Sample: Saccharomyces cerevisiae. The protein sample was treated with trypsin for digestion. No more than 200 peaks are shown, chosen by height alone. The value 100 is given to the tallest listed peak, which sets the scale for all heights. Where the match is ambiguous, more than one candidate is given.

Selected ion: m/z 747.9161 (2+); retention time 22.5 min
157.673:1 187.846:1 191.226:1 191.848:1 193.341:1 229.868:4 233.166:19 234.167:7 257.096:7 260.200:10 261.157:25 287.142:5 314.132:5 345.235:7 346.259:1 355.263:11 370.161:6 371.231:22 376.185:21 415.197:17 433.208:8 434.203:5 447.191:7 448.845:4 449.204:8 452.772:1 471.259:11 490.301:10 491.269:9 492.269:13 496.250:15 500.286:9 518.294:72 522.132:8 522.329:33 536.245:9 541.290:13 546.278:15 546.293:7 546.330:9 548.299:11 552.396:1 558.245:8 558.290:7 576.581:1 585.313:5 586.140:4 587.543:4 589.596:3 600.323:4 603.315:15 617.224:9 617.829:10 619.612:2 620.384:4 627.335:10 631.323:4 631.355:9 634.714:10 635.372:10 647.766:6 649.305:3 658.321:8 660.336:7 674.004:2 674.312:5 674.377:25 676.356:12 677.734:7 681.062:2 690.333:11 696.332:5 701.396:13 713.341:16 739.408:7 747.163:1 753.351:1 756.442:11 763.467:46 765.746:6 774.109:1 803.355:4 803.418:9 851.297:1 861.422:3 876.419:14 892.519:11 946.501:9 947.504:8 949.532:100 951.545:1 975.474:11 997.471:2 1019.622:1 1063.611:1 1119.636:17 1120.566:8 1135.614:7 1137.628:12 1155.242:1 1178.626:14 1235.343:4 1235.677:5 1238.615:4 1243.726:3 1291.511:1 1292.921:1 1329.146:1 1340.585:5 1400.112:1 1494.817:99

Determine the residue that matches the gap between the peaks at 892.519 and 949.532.
Gap: 57.013 | Match: glycine (G) | Residue mass: 57.021

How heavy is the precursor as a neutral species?
The calculation (m/z − 1.00728) × 2 returns 1493.818 Da.

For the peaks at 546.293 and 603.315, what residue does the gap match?
The gap is 57.022, which matches glycine (G), residue mass 57.021.

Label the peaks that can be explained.
m/z 260.20: y2
m/z 522.33: y4
m/z 763.47: y6
m/z 892.52: y7
m/z 949.53: y8
m/z 1119.64: y10
m/z 617.83: y11(2+)
m/z 674.38: y12(2+)
m/z 261.16: b2
m/z 376.19: b3
m/z 433.21: b4
m/z 546.29: b5
m/z 603.32: b6
m/z 415.20: b4-H2O
m/z 585.31: b6-H2O
m/z 233.17: a2
m/z 518.29: a5
m/z 739.41: parent-NH3(2+)
m/z 1494.82: parent
m/z 234.17: a2 M+1

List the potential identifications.
FLDGIGEQIYVLK
Assignment confidence: firm, 99%

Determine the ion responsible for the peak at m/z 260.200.
m/z: 260.200 | Ion: y2 | Description: the last 2 residues (LK), charge 1+

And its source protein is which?
Vacuolar basic amino acid transporter VSB1 (VSB1, P53273), residues 662 to 674.

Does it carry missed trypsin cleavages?
No.